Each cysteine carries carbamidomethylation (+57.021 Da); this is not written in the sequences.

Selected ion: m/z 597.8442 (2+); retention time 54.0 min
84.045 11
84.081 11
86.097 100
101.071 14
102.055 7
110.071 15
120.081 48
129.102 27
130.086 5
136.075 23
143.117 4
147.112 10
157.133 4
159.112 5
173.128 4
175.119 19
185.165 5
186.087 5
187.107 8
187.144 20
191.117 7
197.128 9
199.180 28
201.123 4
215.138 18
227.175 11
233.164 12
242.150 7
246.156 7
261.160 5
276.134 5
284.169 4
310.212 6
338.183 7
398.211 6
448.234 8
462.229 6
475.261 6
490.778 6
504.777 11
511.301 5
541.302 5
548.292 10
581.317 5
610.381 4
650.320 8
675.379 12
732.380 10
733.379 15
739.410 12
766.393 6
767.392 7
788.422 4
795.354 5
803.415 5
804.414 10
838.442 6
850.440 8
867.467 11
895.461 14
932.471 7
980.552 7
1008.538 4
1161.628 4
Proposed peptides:
  ITIQEVLNHK (almost certain)
Modifications: none; Backbone bonds with an ion: 8 of 9; Measured neutral mass: 1193.674 Da
What each peak is: 84.045 -> imm. E-H2O | 84.081 -> imm. K-NH3 | 86.097 -> imm. L/I | 101.071 -> imm. Q | 102.055 -> imm. E | 110.071 -> imm. H | 129.102 -> y1-H2O | 130.086 -> y1-NH3 | 147.112 -> y1 | 187.144 -> a2 | 197.128 -> b2-H2O | 215.138 -> b2 | 284.169 -> y2 | 310.212 -> b3-H2O | 398.211 -> y3 | 490.778 -> y8^2 | 511.301 -> y4 | 541.302 -> y9^2 | 739.410 -> y6 | 850.440 -> y7-NH3 | 867.467 -> y7 | 980.552 -> y8

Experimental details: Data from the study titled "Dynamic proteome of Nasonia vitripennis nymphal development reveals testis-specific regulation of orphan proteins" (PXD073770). The sample under study is from Nasonia vitripennis. The digestion used trypsin. Analysis was carried out on Q Exactive HF.